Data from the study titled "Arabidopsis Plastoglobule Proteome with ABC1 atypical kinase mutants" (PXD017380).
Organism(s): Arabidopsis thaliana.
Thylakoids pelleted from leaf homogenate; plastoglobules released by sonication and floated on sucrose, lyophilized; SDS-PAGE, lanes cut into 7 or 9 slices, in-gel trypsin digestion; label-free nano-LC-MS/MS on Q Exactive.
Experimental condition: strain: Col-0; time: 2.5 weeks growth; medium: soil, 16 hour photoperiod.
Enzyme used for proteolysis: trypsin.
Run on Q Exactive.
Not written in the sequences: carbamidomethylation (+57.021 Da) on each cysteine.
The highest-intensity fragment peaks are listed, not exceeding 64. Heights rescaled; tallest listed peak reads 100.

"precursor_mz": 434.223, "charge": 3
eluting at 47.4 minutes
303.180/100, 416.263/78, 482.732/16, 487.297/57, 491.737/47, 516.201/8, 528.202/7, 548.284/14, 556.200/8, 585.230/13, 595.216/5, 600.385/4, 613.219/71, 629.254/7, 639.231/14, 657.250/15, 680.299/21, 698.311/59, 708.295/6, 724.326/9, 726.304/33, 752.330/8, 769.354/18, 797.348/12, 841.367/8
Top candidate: (-17.03)-QQMQAMLAIQR (highly likely, 90%)
Explained intensity: 39% | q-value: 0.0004 | Observed mass: 1299.647 Da
Matched peaks:
y2	303.180
y3	416.263
y4	487.297
y5	600.385
b7-NH3	797.348